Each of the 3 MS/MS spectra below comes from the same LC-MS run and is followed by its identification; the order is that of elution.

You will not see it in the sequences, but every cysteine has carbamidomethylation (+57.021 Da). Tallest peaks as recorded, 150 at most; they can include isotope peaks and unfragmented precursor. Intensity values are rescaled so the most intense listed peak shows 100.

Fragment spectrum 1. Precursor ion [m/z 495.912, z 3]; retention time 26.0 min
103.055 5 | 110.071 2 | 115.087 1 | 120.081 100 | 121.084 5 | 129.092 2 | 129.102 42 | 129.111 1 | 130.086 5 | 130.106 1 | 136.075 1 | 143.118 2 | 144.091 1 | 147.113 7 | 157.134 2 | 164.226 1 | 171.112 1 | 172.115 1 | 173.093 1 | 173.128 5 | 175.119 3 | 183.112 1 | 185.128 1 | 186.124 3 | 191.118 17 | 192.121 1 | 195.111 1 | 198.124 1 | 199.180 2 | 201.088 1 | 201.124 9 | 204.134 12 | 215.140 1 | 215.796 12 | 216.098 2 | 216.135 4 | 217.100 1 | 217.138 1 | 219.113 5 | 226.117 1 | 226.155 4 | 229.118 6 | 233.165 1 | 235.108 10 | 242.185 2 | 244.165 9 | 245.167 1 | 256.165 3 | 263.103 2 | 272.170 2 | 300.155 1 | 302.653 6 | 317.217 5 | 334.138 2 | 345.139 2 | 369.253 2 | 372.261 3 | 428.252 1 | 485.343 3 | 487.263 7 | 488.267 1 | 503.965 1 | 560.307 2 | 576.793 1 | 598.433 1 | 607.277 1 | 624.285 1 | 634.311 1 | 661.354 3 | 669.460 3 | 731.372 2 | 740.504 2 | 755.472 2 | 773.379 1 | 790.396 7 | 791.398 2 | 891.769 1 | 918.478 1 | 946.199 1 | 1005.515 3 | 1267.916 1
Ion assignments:
  120.081 imm(F)
  121.084 imm(F) iso1
  129.102 y1-H2O+
  130.086 y1-NH3+
  130.106 y1-H2O+ iso1
  143.118 int. LG-CO
  147.113 y1+
  171.112 int. LG
  186.124 y2-H2O+
  191.118 a2+
  192.121 a2+ iso1
  198.124 int. SK-H2O
  204.134 y2+
  216.098 int. TN
  216.135 int. SK
  217.138 int. SK iso1
  219.113 b2+
  235.108 int. FS
  263.103 int. DF
  300.155 int. ELG
  317.217 y3+
  334.138 b3+
  345.139 int. ETN
  428.252 y4-H2O+
  560.307 y5+
  576.793 y10++
  634.311 y11++
  661.354 y6+
  773.379 y7-NH3+
  790.396 y7+
  791.398 y7+ iso1
  918.478 y8+
  1005.515 y9+
Candidate sequences:
#1 FADFSKETNELGK: confident
Theoretical neutral mass: 1484.7147 Da | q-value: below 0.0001

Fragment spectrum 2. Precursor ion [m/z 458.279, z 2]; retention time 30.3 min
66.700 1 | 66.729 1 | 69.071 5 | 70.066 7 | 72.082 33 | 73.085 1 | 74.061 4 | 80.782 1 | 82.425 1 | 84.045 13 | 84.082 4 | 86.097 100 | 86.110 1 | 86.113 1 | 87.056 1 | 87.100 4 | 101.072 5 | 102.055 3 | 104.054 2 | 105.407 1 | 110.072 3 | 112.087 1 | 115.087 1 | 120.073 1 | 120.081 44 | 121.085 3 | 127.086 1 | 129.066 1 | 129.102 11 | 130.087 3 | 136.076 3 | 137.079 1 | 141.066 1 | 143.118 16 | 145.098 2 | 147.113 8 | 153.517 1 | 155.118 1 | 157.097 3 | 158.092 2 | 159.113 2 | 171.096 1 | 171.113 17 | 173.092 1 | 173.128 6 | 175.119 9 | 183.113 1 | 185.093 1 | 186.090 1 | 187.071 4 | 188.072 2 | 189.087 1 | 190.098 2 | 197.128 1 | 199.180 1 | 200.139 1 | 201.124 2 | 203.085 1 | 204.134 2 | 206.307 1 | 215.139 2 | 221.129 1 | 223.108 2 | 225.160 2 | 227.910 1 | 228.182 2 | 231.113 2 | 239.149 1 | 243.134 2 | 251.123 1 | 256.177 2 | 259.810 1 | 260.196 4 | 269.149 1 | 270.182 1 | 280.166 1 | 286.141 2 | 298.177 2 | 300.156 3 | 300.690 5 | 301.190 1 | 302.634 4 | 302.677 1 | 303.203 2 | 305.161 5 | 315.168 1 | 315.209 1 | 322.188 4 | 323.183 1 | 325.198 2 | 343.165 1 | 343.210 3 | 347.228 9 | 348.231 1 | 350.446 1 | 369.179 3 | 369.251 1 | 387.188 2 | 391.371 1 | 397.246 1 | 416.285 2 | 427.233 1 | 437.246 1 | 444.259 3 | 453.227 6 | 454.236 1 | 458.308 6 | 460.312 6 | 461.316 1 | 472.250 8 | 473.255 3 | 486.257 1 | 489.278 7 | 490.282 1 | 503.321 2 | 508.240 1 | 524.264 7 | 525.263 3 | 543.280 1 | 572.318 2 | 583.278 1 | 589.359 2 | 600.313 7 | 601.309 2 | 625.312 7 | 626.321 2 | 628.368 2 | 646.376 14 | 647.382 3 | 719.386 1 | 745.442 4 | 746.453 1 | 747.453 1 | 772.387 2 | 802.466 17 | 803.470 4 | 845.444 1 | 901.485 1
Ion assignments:
  72.082 imm(V)
  73.085 imm(V) iso1
  84.045 imm(E-H2O)
  84.082 imm(K-NH3)
  86.097 imm(L/I)
  102.055 imm(E)
  129.102 y1-H2O+
  130.087 y1-NH3+
  143.118 a2+
  147.113 y1+
  157.097 int. GV
  171.113 b2+
  173.128 int. LS-CO
  183.113 int. LS-H2O
  187.071 int. GE
  201.124 int. LS
  215.139 int. EL-CO
  243.134 int. EL
  260.196 y2+
  270.182 b3+
  286.141 int. VGE
  300.156 int. GEL
  347.228 y3+
  348.231 y3+ iso1
  387.188 int. GELS
  460.312 y4+
  461.316 y4+ iso1
  589.359 y5+
  628.368 y6-H2O+
  646.376 y6+
  647.382 y6+ iso1
  745.442 y7+
  802.466 y8+
  803.470 y8+ iso1
Candidate sequences:
#1 IGVGELSLK: confident
Theoretical neutral mass: 914.5437 Da | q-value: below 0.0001
Looks chimeric with: RVSEQFTAMFR, charge 3, m/z 457.90; its peaks: y1+ 175.119, b2+ 256.177, y2+ 322.188, b3+ 343.210, y3+ 453.227, b4+ 472.250, y4+ 524.264, b5+ 600.313, y5+ 625.312

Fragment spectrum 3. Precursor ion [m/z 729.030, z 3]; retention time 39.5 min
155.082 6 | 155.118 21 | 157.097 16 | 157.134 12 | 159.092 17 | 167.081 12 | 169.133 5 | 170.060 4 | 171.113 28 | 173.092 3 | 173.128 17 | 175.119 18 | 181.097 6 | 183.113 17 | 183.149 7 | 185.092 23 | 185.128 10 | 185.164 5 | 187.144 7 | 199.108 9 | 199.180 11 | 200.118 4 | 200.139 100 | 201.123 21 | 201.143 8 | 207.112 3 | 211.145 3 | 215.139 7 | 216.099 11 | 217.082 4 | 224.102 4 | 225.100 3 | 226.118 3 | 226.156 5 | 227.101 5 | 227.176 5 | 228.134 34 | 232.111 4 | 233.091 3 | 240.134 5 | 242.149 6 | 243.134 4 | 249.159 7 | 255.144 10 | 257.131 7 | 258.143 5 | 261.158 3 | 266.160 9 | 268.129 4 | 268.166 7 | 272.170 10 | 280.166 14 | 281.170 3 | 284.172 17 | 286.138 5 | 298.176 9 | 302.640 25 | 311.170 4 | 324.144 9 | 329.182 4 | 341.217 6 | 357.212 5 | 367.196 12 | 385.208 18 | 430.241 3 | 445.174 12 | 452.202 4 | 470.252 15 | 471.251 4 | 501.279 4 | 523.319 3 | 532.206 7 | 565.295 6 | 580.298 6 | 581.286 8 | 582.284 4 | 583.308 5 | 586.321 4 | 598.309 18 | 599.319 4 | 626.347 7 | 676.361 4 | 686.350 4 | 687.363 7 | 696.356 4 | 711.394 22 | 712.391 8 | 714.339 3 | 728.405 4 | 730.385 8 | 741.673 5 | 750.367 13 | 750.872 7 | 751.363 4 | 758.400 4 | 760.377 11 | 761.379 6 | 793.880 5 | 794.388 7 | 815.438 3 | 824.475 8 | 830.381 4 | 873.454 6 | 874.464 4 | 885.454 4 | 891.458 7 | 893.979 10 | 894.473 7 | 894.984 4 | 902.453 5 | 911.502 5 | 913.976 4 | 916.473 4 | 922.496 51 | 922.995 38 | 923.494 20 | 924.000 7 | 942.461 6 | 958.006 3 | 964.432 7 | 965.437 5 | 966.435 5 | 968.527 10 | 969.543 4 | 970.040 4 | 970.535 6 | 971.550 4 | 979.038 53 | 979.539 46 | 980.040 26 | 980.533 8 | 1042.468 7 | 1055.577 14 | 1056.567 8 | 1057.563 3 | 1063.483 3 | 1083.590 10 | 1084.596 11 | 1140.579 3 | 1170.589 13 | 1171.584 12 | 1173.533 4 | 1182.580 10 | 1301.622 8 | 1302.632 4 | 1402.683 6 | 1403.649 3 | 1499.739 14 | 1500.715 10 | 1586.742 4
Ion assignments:
  159.092 imm(W)
  171.113 b2+
  240.134 int. GSI-H2O
  258.143 int. GSI
  266.160 y2-H2O+
  268.129 int. SPT-H2O
  280.166 int. PSL-H2O
  281.170 int. PSL-H2O iso1
  284.172 y2+
  286.138 int. SPT
  298.176 int. PSL
  385.208 int. PSLS
  445.174 int. PTMD
  452.202 int. QWH
  470.252 y3+
  471.251 y3+ iso1
  532.206 int. PTMDS
  580.298 y4-H2O+
  581.286 y4-NH3+
  583.308 int. PSLSPT
  598.309 y4+
  686.350 b7+
  711.394 y5+
  712.391 y5+ iso1
  750.367 y13++
  750.872 y13++ iso1
  793.880 y14++
  794.388 y14++ iso1
  824.475 y6+
  911.502 y7+
  942.461 y17++
  968.527 y8+
  1055.577 y9+
  1170.589 y10+
  1171.584 y10+ iso1
  1301.622 y11+
  1302.632 y11+ iso1
  1402.683 y12+
  1499.739 y13+
  1586.742 y14+
Candidate sequences:
#1 IGMPSLSPTMDSGSIIQWHK: confident
Theoretical neutral mass: 2184.0707 Da | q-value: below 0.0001

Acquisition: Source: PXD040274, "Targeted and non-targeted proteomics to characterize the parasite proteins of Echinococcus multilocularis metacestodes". Sampled organism(s): Echinococcus multilocularis. Conditions of this sample: material: metacestode vesicle tissue; method: nanoLC C18, Q Exactive, data-dependent label-free. Proteolysis was carried out with trypsin. Fragmentation: HCD.